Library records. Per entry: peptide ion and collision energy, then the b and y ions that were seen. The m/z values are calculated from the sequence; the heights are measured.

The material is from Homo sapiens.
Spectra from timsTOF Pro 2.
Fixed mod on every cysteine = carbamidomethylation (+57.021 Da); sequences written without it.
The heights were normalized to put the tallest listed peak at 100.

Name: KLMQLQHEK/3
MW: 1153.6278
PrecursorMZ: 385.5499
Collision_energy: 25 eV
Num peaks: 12
276.155 55 y2
373.227 70 b3
391.711 91 y6^2
413.214 100 y3
457.232 100 y7^2
501.285 62 b4
541.273 80 y4
614.369 49 b5
654.357 58 y5
742.428 71 b6
782.416 32 y6
913.456 78 y7

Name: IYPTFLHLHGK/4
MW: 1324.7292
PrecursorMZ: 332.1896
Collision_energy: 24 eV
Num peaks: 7
341.193 87 y3
426.248 100 y7^2
454.277 80 y4
591.336 39 y5
704.420 25 y6
851.489 48 y7
952.536 42 y8

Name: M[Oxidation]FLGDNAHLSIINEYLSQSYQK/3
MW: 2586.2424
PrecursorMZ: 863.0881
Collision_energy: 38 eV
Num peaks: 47
275.171 19 y2
295.111 42 b2
408.195 55 b3
427.224 31 y7^2
438.235 29 y3
451.695 50 b8^2
465.217 27 b4
508.237 46 b9^2
508.756 44 y8^2
525.267 52 y4
551.753 56 b10^2
573.277 36 y9^2
580.244 31 b5
608.295 28 b11^2
630.299 50 y10^2
653.325 13 y5
664.837 40 b12^2
686.841 41 y11^2
694.286 28 b6
721.858 30 b13^2
740.357 100 y6
765.324 23 b7
786.380 42 b14^2
786.899 33 y13^2
843.441 36 y14^2
853.441 60 y7
867.911 34 b15^2
902.383 19 b8
911.970 19 y15^2
924.453 36 b16^2
947.489 34 y16^2
967.969 31 b17^2
1004.510 33 y17^2
1015.467 27 b9
1016.505 57 y8
1062.024 45 y18^2
1075.515 28 b19^2
1090.535 64 y19^2
1102.499 21 b10
1145.547 36 y9
1147.077 77 y20^2
1215.583 25 b11
1220.611 30 y21^2
1259.590 24 y10
1328.667 22 b12
1372.674 17 y11
1485.758 21 y12